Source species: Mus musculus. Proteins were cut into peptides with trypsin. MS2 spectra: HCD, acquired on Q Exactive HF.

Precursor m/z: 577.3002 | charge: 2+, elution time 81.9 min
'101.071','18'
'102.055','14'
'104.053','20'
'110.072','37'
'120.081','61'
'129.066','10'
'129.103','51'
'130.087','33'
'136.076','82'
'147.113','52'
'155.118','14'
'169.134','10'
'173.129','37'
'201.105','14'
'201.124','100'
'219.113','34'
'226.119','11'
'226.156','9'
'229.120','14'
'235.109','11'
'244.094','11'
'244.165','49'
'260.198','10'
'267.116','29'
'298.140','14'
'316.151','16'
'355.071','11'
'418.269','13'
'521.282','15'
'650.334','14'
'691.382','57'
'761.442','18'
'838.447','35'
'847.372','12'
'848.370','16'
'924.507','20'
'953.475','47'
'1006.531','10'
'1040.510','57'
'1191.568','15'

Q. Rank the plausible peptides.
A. LSDFGLCTGLK
Estimated confidence: very high
Close rivals: nothing close

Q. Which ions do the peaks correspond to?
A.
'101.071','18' n/a
'102.055','14' n/a
'104.053','20' n/a
'110.072','37' n/a
'120.081','61' F immonium
'129.066','10' n/a
'129.103','51' y1-H2O+
'130.087','33' y1-NH3+
'136.076','82' n/a
'147.113','52' y1+
'155.118','14' n/a
'169.134','10' n/a
'173.129','37' a2+
'201.105','14' n/a
'201.124','100' b2+
'219.113','34' n/a
'226.119','11' n/a
'226.156','9' n/a
'229.120','14' n/a
'235.109','11' n/a
'244.094','11' n/a
'244.165','49' n/a
'260.198','10' y2+
'267.116','29' n/a
'298.140','14' b3-H2O+
'316.151','16' b3+
'355.071','11' n/a
'418.269','13' y4+
'521.282','15' n/a
'650.334','14' n/a
'691.382','57' y7+
'761.442','18' n/a
'838.447','35' y8+
'847.372','12' n/a
'848.370','16' n/a
'924.507','20' n/a
'953.475','47' y9+
'1006.531','10' n/a
'1040.510','57' y10+
'1191.568','15' n/a

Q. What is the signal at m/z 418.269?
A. The signal at m/z 418.269 corresponds to y4+, namely the last 4 residues (TGLK), charge 1+.

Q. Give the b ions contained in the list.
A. b2 and b3.

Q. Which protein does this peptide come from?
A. Serine/threonine-protein kinase 38 (Stk38, Q91VJ4), residues 228 to 238 (other genes whose proteins hold it: 1).